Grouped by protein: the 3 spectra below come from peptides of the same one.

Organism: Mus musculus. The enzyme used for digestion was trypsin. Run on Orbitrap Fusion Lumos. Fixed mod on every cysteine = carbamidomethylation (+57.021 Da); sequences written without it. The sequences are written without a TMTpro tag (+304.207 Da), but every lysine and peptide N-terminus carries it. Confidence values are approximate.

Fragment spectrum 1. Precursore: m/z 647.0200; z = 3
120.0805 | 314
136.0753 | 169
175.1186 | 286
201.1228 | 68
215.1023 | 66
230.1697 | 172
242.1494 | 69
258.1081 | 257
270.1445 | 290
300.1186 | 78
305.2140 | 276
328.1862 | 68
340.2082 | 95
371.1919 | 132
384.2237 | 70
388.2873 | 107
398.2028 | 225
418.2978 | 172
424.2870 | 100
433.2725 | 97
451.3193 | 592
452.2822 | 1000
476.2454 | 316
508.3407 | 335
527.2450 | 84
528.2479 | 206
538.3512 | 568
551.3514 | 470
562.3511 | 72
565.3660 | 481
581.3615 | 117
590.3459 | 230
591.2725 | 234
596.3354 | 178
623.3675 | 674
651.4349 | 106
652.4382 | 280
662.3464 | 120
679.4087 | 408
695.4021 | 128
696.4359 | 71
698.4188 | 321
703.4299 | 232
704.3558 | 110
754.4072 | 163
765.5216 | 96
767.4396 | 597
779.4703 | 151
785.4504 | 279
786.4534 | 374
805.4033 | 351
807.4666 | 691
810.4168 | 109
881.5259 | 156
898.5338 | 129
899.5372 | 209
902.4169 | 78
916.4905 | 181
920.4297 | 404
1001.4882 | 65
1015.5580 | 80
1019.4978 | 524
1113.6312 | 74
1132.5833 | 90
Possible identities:
- FINQIVDTLDVSDR - very strong
Peak annotations: y(1) 175.1186, y(4) 476.2454, y(5) 591.2725, y(6) 704.3558, y(7) 805.4033, y(8) 920.4297, y(9) 1019.4978, y(10) 1132.5833, b(1) 452.2822, b(2) 565.3660, b(3) 679.4087, b(4) 807.4666, y(8)-H2O 902.4169, y(9)-H2O 1001.4882, a(1) 424.2870, a(4) 779.4703, int(IVD) 328.1862, immonium F 120.0805, whole tag 305.2140

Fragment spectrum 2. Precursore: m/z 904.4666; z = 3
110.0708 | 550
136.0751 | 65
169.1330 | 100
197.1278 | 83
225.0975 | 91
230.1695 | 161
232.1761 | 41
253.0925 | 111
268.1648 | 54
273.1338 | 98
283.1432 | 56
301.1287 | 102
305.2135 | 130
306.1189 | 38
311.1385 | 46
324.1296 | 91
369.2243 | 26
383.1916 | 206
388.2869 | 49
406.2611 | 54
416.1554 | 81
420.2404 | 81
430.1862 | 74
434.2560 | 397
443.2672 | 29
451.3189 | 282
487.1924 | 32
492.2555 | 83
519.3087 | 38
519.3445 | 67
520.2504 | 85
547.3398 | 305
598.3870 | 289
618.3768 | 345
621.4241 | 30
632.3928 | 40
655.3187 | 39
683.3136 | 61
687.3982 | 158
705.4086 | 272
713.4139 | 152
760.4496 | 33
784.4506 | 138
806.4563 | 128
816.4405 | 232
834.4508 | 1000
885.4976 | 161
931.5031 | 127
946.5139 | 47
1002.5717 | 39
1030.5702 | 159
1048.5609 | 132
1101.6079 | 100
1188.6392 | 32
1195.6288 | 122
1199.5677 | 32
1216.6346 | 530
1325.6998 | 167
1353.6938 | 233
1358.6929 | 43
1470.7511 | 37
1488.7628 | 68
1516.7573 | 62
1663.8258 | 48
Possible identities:
- EIASEPVADHYFYTADFK - very strong
Peak annotations: y(1) 451.3189, y(2) 598.3870, y(3) 713.4139, y(4) 784.4506, y(5) 885.4976, y(6) 1048.5609, y(7) 1195.6288, y(8) 1358.6929, b(1) 434.2560, b(2) 547.3398, b(3) 618.3768, b(4) 705.4086, b(5) 834.4508, b(6) 931.5031, b(7) 1030.5702, b(8) 1101.6079, b(9) 1216.6346, b(10) 1353.6938, b(11) 1516.7573, b(12) 1663.8258, b(4)-H2O 687.3982, b(5)-H2O 816.4405, a(1) 406.2611, a(2) 519.3445, a(5) 806.4563, a(7) 1002.5717, a(9) 1188.6392, a(10) 1325.6998, a(11) 1488.7628, int(PV-CO) 169.1330, int(PV) 197.1278, int(DH-CO) 225.0975, int(DH) 253.0925, int(PVA) 268.1648, int(HY-CO) 273.1338, int(YF-CO) 283.1432, int(HY) 301.1287, int(YF) 311.1385, int(ADH) 324.1296, int(PVAD) 383.1916, int(DHY) 416.1554, int(ADHY) 487.1924, int(PVADH) 520.2504, int(PVADHY) 683.3136, immonium H 110.0708, immonium Y 136.0751, whole tag 305.2135

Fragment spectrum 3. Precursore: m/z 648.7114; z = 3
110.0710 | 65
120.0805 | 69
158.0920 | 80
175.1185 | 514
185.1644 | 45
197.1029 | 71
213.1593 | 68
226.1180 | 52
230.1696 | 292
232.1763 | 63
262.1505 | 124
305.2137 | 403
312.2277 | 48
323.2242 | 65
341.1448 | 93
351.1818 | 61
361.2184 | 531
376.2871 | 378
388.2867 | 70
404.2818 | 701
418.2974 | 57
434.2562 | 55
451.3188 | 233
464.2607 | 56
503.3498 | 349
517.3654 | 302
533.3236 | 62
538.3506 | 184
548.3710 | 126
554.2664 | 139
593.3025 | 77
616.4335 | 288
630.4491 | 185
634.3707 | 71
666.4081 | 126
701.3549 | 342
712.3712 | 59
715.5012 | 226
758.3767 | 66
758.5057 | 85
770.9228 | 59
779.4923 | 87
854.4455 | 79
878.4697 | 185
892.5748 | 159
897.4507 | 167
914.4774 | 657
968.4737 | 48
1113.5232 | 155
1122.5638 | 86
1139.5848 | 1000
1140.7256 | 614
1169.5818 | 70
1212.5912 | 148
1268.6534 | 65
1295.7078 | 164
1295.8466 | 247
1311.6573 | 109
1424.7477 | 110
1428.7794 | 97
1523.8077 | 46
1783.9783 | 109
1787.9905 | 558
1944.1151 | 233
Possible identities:
- VVIVVTDGRPQDSVR - very strong
Peak annotations: y(1) 175.1185, y(3) 361.2184, y(6) 701.3549, y(6)(2+) 351.1818, y(8) 914.4774, y(14)(2+) 770.9228, b(1) 404.2818, b(2) 503.3498, b(3) 616.4335, b(4) 715.5012, y(1)-NH3 158.0920, y(8)-NH3 897.4507, y(10)-NH3 1113.5232, y(11)-NH3 1212.5912, y(12)-NH3 1311.6573, y(13)-NH3 1424.7477, y(14)-NH3 1523.8077, a(1) 376.2871, precursor 1944.1151, int(VI-CO) 185.1644, int(VI) 213.1593, int(PQ) 226.1180, int(VIV) 312.2277, int(PQD) 341.1448, whole tag 305.2137

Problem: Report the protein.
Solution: Matrilin-1 (Matn1, P51942).

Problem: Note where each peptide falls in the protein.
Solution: VVIVVTDGRPQDSVR (152-166), FINQIVDTLDVSDR (301-314), EIASEPVADHYFYTADFK (425-442).

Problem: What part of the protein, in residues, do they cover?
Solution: In residues: 47 of 500, or 9%.